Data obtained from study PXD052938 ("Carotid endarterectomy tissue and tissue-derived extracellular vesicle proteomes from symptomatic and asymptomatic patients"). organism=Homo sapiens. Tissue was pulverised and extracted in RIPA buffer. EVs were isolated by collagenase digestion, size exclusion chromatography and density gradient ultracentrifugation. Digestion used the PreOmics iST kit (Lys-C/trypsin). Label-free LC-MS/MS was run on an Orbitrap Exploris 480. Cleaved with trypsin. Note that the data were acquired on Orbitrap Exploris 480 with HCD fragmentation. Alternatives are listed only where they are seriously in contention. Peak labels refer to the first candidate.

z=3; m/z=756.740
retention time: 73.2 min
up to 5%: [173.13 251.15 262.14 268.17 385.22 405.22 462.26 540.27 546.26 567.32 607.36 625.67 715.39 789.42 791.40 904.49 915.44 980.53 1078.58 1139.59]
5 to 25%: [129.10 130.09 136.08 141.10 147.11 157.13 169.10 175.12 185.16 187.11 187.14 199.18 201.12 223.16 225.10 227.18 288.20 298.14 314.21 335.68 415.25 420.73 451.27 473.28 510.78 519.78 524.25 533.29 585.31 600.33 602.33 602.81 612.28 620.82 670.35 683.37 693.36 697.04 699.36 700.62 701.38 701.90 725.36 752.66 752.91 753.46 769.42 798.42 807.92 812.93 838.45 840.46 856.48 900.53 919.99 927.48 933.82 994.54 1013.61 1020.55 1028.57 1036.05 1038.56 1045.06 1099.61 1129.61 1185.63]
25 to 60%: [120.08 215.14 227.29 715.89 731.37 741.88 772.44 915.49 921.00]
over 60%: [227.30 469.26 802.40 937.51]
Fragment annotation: y1 = 175.12, y2 = 288.20, y4 = 473.28, y5 = 602.33, y6 = 731.37, y7 = 802.40, y8 = 915.49, y9 = 1028.57, y10 = 1099.61, b2 = 215.14, b3 = 314.21, b4 = 415.25, b7 = 600.33, b8 = 701.38, b10 = 927.48, b8-18 = 683.37, a2 = 187.14, internal PELEA = 540.27
Top hit: TLVTGGATPELEALIAEENALR
Estimated probability: 99%
Molecular formula: C98H166N26O35
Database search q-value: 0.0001
Protein: Calcium-activated potassium channel subunit alpha-1 (KCNMA1, Q12791)
Residues: 1062-1083
Organism: Homo sapiens
Order taken from the database: T1-L2, G5-A7, P9-E10, L11-E12, N19-A20